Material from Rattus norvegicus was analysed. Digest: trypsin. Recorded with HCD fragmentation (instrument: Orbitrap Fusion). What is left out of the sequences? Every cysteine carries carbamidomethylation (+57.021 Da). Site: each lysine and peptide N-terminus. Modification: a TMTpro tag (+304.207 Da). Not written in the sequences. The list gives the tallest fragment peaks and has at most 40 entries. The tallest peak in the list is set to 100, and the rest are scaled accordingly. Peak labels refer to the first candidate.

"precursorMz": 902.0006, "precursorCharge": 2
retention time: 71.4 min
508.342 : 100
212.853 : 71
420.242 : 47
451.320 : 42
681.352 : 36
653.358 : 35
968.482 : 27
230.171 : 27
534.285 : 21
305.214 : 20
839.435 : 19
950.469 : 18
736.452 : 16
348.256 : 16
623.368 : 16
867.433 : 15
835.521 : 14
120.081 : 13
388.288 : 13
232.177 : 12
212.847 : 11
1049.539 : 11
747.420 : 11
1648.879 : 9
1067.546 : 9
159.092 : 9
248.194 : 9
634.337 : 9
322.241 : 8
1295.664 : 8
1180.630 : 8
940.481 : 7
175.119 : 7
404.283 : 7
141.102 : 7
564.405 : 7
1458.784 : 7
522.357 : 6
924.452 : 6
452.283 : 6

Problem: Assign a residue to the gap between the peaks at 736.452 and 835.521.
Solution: A difference of 99.069 is observed; it matches valine (V), residue mass 99.068.

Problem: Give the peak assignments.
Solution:
y1 +K 451.320
y2 +G 508.342
y3 +D 623.368
y4 +I 736.452
y5 +V 835.521
b1 +D 420.242
b3 +GG 534.285
b4 +F 681.352
b5 +W 867.433
b6 +T 968.482
b7 +V 1067.546
b8 +I 1180.630
b9 +D 1295.664
b6-H2O 950.469
b7-H2O 1049.539
a4 653.358
a5 839.435
a6 940.481
immonium F 120.081
immonium W 159.092
tag ion 305.214

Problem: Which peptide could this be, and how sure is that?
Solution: DGGFWTVIDGK
Certainty: confident

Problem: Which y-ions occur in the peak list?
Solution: y1, y2, y3, y4 and y5.

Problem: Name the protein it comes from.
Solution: E3 ubiquitin-protein ligase HERC2 (Herc2, A0A0G2JUC9), residues 1222 to 1232.

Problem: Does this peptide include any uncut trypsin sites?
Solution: There are none.